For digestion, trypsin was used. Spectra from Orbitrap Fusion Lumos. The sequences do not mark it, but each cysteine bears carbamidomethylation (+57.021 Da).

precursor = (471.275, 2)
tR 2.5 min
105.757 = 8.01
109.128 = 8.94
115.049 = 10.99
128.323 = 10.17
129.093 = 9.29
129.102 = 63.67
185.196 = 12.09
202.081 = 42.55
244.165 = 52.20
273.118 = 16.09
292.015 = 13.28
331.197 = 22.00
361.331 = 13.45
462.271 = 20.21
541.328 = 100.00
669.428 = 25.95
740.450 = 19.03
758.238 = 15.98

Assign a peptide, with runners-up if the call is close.
1. SNAKPLSPK: confident, 99%

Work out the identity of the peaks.
y1-H2O at 129.102 | b2 at 202.081 | y2 at 244.165 | b3 at 273.118 | y3 at 331.197 | p-H2O++ at 462.271 | y5 at 541.328 | y6 at 669.428

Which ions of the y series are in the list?
y2, y3, y5 and y6.

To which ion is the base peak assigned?
What appears at m/z 541.328 is y5, namely the last 5 residues (PLSPK), charge 1+.